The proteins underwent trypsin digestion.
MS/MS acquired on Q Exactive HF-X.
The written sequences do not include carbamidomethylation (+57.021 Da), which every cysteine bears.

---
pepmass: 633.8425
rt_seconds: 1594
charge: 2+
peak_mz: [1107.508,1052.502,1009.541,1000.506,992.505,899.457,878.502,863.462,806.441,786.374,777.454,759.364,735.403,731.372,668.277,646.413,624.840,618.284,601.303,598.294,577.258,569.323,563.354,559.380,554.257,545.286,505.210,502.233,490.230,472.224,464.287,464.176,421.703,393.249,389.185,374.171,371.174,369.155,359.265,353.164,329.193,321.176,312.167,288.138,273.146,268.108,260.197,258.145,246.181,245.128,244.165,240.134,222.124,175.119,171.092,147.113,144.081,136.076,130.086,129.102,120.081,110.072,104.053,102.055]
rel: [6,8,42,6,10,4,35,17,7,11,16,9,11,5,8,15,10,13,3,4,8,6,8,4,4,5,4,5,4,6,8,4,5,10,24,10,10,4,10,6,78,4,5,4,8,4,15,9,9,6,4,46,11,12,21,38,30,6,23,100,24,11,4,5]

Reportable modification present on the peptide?
The answer is no.

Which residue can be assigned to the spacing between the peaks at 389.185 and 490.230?
A gap of 101.045 fits threonine (T), residue mass 101.048.

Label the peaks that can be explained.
{"y1": 147.113, "y2": 260.197, "y3": 359.265, "y5": 559.380, "y6": 646.413, "y7": 777.454, "y8": 878.502, "y9": 1009.541, "y10^2": 569.323, "b2": 258.145, "b3": 389.185, "b4": 490.230, "y1-H2O": 129.102, "y1-NH3": 130.086, "b2-H2O": 240.134, "b3-H2O": 371.174, "b4-H2O": 472.224, "a1": 102.055, "prec-H2O^2": 624.840, "imm(M)": 104.053}

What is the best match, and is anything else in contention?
{"EKMTMSTVVLK": 0.99}

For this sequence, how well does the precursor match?
Theoretical m/z 633.8434; mass error -1.5 ppm.

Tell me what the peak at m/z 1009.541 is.
For m/z 1009.541, the assignment is y9: the last 9 residues (MTMSTVVLK), charge 1+.

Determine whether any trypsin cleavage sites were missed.
Missed after K2; count 1.

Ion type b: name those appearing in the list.
b2, b3 and b4.